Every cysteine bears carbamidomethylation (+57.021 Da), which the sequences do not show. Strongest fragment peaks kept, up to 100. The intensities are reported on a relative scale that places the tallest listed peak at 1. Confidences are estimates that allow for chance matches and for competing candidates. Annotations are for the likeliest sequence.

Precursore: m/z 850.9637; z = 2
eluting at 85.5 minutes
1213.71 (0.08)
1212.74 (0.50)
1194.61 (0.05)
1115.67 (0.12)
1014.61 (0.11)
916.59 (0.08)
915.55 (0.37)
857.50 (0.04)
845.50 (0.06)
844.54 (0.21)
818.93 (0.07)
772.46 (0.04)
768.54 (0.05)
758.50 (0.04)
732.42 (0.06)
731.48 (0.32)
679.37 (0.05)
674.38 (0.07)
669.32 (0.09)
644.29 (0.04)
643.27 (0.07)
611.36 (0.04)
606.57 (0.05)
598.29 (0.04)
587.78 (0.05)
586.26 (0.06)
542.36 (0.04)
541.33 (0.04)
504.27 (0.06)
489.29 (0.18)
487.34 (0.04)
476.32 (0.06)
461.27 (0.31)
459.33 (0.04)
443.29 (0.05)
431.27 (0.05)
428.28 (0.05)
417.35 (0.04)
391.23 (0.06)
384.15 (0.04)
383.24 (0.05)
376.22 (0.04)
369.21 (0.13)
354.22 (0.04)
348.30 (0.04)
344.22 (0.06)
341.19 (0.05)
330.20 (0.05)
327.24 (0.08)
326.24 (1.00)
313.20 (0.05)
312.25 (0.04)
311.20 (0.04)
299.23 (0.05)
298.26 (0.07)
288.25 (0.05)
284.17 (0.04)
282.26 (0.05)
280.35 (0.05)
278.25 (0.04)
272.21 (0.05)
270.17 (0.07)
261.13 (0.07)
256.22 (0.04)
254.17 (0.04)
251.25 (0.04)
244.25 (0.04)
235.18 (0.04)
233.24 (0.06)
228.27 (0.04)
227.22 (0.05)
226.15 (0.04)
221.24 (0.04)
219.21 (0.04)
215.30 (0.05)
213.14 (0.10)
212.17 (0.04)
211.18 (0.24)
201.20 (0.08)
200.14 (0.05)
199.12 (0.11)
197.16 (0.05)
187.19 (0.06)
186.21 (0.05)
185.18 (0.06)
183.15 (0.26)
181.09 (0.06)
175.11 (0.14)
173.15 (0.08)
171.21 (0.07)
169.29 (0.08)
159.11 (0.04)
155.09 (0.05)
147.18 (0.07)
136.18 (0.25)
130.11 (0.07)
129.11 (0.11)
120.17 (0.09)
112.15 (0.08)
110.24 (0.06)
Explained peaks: a_1 112.15, imm. Y 136.18, y_1 175.11, a_2 183.15, b_2 211.18, a_3 298.26, b_3 326.24, y_3 417.35, a_4 461.27, y_4-NH3 487.34, b_4 489.29, y_4 504.27, b_5 586.26, b_6-H2O 669.32, y_6 674.38, y_7 731.48, y_7+i 732.42, a_7 758.50, y_8 844.54, y_8+i 845.50, b_8 857.50, y_9 915.55, y_9+i 916.59, y_10 1014.61, y_11 1115.67, y_12 1212.74, y_12+i 1213.71
Peptide matches:
#1 [+26.0157]-LADYPTVAIGGISLER - 0.90
PTMs: an acetaldehyde adduct on the N-terminus | Calculated monoisotopic mass: 1699.9145 Da | Mass error: -1.0 ppm | Matched intensity: 55% | Bond coverage: 12 of 15 | Observed mass: 1699.913 Da

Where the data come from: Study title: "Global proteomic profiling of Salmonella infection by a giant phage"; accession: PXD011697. Organism: Salmonella phage SPN3US. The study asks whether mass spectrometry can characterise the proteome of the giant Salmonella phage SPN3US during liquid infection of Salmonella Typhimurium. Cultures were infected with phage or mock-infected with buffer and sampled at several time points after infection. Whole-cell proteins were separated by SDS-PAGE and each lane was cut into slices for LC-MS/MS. The sample: material: cells; medium: M9CA medium with glucose. Proteolytic enzyme: trypsin. Spectra from Orbitrap Fusion Lumos. Fragment masses are of low resolution, good to about 0.5 m/z.